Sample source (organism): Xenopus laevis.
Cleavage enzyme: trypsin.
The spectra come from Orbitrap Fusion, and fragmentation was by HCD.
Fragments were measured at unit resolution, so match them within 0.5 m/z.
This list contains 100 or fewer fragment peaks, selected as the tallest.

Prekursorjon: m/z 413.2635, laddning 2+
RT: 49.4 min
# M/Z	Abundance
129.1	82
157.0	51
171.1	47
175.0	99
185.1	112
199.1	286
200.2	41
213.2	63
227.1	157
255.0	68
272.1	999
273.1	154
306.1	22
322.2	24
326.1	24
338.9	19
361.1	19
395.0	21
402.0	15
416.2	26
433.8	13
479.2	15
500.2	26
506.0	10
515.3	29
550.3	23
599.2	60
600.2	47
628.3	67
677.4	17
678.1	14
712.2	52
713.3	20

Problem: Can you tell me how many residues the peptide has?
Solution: Residue count: 7.

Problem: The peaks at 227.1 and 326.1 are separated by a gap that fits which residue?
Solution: A difference of 99.0 is observed; it matches valine (V), residue mass 99.1.

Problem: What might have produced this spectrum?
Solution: LLVIDPR (good)

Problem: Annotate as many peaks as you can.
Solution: y1 at 175.0, y2 at 272.1, y4 at 500.2, y5 at 599.2, y6 at 712.2, b2 at 227.1, b3 at 326.1, y1-H2O at 157.0, y2-NH3 at 255.0, a2 at 199.1, y6 13C at 713.3

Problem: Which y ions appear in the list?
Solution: y1, y2, y4, y5 and y6.